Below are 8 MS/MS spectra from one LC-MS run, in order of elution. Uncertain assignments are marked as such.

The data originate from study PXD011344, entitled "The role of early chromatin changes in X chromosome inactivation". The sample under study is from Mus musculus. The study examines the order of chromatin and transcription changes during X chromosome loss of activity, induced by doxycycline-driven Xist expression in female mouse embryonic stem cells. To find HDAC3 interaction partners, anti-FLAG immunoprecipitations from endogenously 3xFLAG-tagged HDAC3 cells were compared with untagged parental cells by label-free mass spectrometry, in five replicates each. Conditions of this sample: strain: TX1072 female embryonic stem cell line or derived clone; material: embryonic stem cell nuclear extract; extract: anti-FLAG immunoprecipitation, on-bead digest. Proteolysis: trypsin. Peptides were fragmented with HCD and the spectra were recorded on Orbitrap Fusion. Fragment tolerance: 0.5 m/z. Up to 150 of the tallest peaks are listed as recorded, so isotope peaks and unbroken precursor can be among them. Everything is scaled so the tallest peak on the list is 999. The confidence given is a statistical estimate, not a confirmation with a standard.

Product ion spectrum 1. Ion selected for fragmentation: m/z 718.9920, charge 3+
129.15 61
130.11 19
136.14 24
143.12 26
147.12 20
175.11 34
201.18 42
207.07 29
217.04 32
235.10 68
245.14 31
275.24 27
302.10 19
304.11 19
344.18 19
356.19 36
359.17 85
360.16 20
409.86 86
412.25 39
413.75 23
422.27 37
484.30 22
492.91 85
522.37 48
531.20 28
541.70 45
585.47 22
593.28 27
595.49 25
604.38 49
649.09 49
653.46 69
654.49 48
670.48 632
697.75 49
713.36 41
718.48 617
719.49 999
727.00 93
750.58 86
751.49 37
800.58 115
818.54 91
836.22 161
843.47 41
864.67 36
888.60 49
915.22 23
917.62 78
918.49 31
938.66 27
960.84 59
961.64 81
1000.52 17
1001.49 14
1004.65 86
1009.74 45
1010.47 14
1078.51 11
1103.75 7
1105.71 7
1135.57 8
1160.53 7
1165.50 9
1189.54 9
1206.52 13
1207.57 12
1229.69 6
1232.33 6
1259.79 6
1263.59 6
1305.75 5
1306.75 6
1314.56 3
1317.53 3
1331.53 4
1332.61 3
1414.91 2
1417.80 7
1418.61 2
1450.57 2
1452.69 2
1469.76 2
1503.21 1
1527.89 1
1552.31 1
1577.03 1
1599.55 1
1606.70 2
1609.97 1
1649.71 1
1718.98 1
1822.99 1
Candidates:
1. M(ox)SSYAFFVQTC(triox)REEHKK (prob. 85%)
Formula: C92H139N25O31S2 | Bond coverage: 13 of 16
Assigned peaks: y1-18 129.15, imm(Y) 136.14, y1 147.12, b2-18 217.04, b2 235.10, y2 275.24, b3-18 304.11, y3 412.25, y6^2 413.75, y5 670.48, p-18^3 713.36, y11^2 727.00, y12^2 800.58, y13^2 836.22, y14^2 917.62, y15^2 960.84, y16^2 1004.65, y9 1206.52, y9 M+1 1207.57, y10 1305.75

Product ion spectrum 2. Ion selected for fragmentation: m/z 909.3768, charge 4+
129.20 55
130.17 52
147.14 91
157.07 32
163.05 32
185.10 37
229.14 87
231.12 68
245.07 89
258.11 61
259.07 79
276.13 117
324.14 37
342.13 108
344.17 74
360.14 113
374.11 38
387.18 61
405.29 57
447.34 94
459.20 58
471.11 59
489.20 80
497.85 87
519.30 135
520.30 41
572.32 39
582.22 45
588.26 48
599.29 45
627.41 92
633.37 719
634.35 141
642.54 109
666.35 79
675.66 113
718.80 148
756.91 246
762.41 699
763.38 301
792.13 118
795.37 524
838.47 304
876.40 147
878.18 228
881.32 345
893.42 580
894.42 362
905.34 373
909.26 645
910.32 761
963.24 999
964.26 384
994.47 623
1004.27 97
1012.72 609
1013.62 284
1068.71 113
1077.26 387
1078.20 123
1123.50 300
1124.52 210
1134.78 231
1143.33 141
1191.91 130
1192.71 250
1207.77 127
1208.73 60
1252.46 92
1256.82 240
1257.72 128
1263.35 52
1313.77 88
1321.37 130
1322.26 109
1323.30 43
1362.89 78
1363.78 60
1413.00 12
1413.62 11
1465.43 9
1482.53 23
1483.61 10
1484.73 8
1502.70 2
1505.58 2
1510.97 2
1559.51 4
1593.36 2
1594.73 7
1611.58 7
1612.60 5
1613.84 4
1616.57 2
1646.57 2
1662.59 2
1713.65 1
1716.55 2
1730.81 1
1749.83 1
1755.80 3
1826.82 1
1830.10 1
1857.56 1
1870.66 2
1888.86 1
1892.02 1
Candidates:
1. SGSS(ph)PKWTHDKYQGDGIVEDDEETMENNEEK (prob. 65%)
2. S(ph)GSSPKWTHDKYQGDGIVEDDEETMENNEEK (prob. 15%)
3. SGS(ph)SPKWTHDKYQGDGIVEDDEETMENNEEK (prob. 10%)
4. SGSSPKWTHDKY(ph)QGDGIVEDDEETMENNEEK (prob. 5%)
Localization is not certain.
Assigned peaks (best match): y1-18 129.20, y1 147.14, y2-18 258.11, y2 276.13, y3-18 387.18, y3 405.29, y7^2 or b8-18^2 447.34, y8^2 497.85, y4 519.30, y4 M+1 520.30, b16-98^3 572.32, b10^2 582.22, y5 633.37, y5 M+1 634.35, b17^3 642.54, b18^3 675.66, b20^3 756.91, y6 762.41, y6 M+1 763.38, b13^2 792.13, b21^3 795.37, b22^3 838.47, y7-17 876.40, b15^2 878.18, b23^3 881.32, y7 893.42, y7 M+1 894.42, b17^2 963.24, y8 994.47, b18^2 1012.72, b19^2 1077.26, y9 1123.50, y9 M+1 1124.52, b20^2 1134.78, b21-98^2 1143.33, b21^2 1191.91, b22-98^2 1207.77, y10 1252.46, b22^2 1256.82, b23^2 1321.37, y12 1482.53, y12 M+1 1483.61, b17-98 1826.82

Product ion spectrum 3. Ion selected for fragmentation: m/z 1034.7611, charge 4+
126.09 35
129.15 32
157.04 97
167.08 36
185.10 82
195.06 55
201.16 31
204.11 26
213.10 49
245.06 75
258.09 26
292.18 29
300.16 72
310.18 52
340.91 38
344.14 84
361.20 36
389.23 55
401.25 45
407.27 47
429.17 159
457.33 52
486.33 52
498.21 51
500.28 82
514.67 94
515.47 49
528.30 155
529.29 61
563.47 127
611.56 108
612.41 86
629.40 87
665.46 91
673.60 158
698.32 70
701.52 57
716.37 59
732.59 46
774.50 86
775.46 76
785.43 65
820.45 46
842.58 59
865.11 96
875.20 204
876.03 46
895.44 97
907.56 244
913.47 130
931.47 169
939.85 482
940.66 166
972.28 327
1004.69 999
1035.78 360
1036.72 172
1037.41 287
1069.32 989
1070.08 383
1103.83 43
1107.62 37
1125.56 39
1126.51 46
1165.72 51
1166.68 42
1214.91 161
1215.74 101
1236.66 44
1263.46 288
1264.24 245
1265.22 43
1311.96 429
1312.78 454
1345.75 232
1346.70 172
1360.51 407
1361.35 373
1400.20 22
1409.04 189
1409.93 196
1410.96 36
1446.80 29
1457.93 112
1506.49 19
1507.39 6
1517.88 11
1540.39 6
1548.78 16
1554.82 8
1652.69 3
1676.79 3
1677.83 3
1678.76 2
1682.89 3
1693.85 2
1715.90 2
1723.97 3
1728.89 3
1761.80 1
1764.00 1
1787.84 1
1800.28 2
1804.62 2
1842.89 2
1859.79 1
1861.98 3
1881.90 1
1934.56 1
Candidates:
1. ALDEVTSSQPPPPPPPPPPTQ(deam)EAQETTPSLDEELSKEAK (prob. 30%)
2. ALDEVTSSQPPPPPPPPPPTQEAQ(deam)ETTPSLDEELSKEAK (prob. 30%)
3. ALDEVTSSQPPPPPPPPPPTQEAQETTPSLDEELSKEAK at M+1 (prob. 15%)
Assigned peaks (best match): y1-18 129.15, a2 157.04, b2-18 167.08, b2 185.10, y2-17 201.16, b3 300.16, a4 401.25, b4 429.17, y4-18 457.33, a5 500.28, b10^2 514.67, b5 528.30, b5 M+1 529.29, b11^2 563.47, b6 629.40, y12^2 673.60, b7-18 698.32, b7 716.37, y14^2 774.50, b8-18 785.43, y24^3 875.20, y25^3 907.56, b9-18 913.47, b9 931.47, y26^3 939.85, y27^3 972.28, y28^3 1004.69, y30^3 1069.32, b11-18 1107.62, b11 1125.56, y22^2 1214.91, y23^2 1263.46, y24^2 1311.96, y12 1345.75, y12 M+1 1346.70, y25^2 1360.51, y26-18^2 1400.20, y26^2 1409.04, y13 1446.80, y27^2 1457.93

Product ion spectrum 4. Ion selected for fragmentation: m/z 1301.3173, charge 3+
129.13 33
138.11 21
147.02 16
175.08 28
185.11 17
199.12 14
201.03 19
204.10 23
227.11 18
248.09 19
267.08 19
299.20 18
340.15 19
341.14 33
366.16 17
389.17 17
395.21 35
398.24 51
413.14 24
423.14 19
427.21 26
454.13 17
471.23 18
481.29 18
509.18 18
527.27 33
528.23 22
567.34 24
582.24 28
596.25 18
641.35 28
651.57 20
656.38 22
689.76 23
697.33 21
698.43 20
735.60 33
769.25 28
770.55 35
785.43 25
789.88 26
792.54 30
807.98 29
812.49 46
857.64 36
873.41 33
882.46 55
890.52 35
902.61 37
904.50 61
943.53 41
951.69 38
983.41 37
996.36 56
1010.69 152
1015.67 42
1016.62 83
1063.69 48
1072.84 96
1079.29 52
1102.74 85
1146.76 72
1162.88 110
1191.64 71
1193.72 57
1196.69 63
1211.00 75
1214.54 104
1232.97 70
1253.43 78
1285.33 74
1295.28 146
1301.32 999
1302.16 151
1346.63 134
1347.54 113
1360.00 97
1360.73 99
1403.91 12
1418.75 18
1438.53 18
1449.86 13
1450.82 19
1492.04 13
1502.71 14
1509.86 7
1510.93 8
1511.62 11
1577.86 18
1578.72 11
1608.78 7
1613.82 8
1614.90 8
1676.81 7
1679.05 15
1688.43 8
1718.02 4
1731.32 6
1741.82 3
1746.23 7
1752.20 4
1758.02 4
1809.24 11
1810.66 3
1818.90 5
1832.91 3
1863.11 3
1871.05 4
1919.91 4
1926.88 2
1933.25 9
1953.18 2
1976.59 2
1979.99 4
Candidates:
1. FLHENQLTHTDLKPENILFVNSEFETLYNEHK at M+2 (prob. 85%)
2. FLHENQLTHTDLKPEN(deam)ILFVNSEFETLYNEHK at M+1 (prob. 5%)
3. FLHENQLTHTDLKPENILFVN(deam)SEFETLYNEHK at M+1 (prob. 5%)
A deamidated peptide is hard to tell from a heavier isotope of the unmodified one.
Formula: C177H263N45O55 | Bond coverage: 15 of 31
Assigned peaks (best match): y1-18 129.13, y1 147.02, y2-17 267.08, y3-18 395.21, b3 398.24, y3 413.14, b5 641.35, b6 769.25, y6-18 785.43, b13^2 789.88, b7 882.46, b15^2 902.61, y7 904.50, b8 983.41, b18-18^2 1063.69, b18^2 1072.84, b23^2 1360.73, b12 1449.86, y25^2 1509.86, y12 1510.93, b13 1577.86, b13 M+1 1578.72, y29^2 1752.20, b30^2 1809.24

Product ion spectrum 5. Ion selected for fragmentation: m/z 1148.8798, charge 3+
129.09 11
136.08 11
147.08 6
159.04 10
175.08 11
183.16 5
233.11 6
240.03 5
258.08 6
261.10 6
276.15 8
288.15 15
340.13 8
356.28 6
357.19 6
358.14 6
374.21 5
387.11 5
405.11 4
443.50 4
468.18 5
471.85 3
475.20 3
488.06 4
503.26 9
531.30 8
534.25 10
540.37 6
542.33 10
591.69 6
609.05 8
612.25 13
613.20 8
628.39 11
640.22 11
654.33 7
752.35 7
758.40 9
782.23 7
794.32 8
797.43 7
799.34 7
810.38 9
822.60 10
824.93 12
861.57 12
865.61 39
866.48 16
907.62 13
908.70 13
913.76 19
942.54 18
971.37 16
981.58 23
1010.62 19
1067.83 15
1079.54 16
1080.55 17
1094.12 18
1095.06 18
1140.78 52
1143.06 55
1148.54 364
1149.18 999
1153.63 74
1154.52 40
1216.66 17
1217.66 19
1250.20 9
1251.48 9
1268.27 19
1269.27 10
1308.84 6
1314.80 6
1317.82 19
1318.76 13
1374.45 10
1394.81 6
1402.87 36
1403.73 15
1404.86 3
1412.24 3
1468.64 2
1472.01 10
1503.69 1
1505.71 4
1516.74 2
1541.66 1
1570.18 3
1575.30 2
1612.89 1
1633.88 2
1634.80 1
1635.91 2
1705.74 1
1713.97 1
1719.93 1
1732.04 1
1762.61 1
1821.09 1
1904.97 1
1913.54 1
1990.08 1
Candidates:
1. YPIEHGIVTNWDDMEKIWHHTFYNELR at M+1 (prob. 75%)
Assigned peaks: imm(Y) 136.08, imm(W) 159.04, y1 175.08, a2 233.11, b2 261.10, y2 288.15, b3-18 356.28, b3 374.21, y7^2 471.85, b4 503.26, y4 531.30, y8^2 540.37, y13^3 591.69, y9^2 609.05, b5 640.22, y11^2 758.40, b7 810.38, y12^2 822.60, y7 942.54, y23^3 981.58, b9 1010.62, y16^2 1067.83, y8 1079.54, y9 1216.66, y18^2 1217.66, b20^2 1251.48, y19^2 1268.27, y20-18^2 1308.84, y20^2 1317.82, y21^2 1374.45

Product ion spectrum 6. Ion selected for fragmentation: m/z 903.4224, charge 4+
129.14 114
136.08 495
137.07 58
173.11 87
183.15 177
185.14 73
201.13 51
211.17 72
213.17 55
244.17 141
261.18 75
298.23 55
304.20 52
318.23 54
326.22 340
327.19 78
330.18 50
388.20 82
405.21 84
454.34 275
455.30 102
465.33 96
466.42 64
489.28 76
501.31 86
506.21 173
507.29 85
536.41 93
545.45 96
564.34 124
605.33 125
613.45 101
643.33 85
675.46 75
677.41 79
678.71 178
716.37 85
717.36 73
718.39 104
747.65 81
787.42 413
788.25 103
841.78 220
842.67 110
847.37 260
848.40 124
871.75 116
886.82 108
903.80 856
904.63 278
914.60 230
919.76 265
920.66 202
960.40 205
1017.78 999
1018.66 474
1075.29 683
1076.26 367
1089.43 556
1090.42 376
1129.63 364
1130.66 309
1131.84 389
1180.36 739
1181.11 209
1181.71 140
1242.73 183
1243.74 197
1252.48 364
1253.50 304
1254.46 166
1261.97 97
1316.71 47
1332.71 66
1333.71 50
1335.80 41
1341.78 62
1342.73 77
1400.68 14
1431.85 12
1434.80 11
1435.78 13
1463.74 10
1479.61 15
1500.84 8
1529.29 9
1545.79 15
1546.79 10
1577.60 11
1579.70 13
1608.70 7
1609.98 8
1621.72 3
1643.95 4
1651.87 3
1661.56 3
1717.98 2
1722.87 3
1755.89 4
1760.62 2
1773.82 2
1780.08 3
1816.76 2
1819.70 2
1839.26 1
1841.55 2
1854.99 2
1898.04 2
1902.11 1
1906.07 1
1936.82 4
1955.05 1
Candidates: no confident match

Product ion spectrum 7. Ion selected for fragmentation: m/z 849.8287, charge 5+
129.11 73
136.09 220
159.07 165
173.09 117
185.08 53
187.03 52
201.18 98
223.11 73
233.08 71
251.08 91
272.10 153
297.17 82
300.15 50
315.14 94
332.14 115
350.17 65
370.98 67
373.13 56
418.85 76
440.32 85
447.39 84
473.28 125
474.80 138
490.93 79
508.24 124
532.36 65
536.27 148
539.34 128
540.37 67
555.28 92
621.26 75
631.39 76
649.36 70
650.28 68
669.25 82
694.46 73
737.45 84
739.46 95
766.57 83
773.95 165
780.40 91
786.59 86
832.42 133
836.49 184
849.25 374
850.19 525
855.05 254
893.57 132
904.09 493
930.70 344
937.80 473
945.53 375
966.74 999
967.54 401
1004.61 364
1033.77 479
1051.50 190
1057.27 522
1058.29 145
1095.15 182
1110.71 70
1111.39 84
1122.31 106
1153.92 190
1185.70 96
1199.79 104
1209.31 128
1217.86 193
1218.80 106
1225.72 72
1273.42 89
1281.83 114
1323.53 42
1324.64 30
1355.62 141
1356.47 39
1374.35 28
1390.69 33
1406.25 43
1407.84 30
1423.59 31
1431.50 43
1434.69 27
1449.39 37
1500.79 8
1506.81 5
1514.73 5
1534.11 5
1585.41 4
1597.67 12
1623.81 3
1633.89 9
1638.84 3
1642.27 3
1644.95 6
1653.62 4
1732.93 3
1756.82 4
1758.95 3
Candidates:
1. YSVWIGGSILASLSTFQQM(ox)WISKQEYDESGPSIVHRK at M+1 (prob. 60%)
2. YSVWIGGSILASLSTFQQM(ox)WISKQ(deam)EYDESGPSIVHRK (prob. 10%)
3. YSVWIGGSILASLSTFQQ(deam)M(ox)WISKQEYDESGPSIVHRK (prob. 10%)
4. YSVWIGGSILASLSTFQ(deam)QM(ox)WISKQEYDESGPSIVHRK (prob. 5%)
Assigned peaks (best match): y1-18 129.11, imm(Y) 136.09, imm(W) 159.07, a2 223.11, b2-18 233.08, b2 251.08, b3-18 332.14, b3 350.17, y7^2 418.85, y3 440.32, y8^2 447.39, y9^2 490.93, a4 508.24, b4 536.27, y4 539.34, y10^2 555.28, a5 621.26, b5-18 631.39, b5 649.36, y12^2 694.46, y6 739.46, b8-18 832.42, y7 836.49, y21^3 855.05, y8 893.57, y22^3 904.09, y16^2 930.70, y23^3 937.80, b9-18 945.53, y24^3 966.74, y25^3 1004.61, y27^3 1057.27, y19^2 1153.92, y20^2 1217.86, y21^2 1281.83, b14 1434.69, y24^2 1449.39

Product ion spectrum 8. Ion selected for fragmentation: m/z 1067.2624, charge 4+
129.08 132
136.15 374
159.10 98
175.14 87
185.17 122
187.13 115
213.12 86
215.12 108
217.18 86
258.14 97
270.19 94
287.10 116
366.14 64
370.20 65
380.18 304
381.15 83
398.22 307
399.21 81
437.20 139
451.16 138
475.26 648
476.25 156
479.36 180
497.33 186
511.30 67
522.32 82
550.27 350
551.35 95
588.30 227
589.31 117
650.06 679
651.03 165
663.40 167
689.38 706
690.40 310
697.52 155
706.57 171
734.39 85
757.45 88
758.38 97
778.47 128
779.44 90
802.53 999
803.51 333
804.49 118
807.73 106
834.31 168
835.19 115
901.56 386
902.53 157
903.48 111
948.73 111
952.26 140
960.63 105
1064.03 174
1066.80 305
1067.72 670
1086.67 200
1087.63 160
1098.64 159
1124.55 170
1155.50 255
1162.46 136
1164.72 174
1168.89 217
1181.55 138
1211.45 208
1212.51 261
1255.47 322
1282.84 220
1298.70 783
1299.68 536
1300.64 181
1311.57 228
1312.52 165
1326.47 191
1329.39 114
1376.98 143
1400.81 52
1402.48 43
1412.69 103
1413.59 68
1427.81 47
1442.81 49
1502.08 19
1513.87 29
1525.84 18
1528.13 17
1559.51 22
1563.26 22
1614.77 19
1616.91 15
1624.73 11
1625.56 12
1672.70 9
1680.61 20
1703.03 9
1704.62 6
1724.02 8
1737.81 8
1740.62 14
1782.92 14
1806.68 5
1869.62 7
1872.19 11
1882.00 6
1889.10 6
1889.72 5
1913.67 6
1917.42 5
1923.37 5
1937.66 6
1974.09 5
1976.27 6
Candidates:
1. LCYVALDFEQEMATAASSSSLEKSYELPDGQVITIGNER at M+1 (prob. 75%)
2. LCYVALDFEQEMATAASSSSLEKSYELPDGQ(deam)VITIGNER (prob. 10%)
A deamidated peptide is hard to tell from a heavier isotope of the unmodified one.
Assigned peaks (best match): imm(Y) 136.15, y1 175.14, b2 217.18, y2-17 287.10, b3 380.18, b3 M+1 381.15, y4 475.26, y4 M+1 476.25, b4 479.36, a5 522.32, b5 550.27, b5 M+1 551.35, y5 588.30, y5 M+1 589.31, y12^2 650.06, b6 663.40, y6 689.38, y6 M+1 690.40, y13^2 706.57, b13^2 757.45, b7 778.47, y7 802.53, y7 M+1 803.51, y8 901.56, y8 M+1 902.53, y10 1086.67, y10 M+1 1087.63, y20^2 1124.55, y22^2 1211.45, y23^2 1255.47, y12 1298.70, y12 M+1 1299.68, b11 1311.57, b11 M+1 1312.52, y25^2 1326.47, y26^2 1376.98, y27^2 1412.69, b26^2 1427.81, b12 1442.81, b13 1513.87, b14 1614.77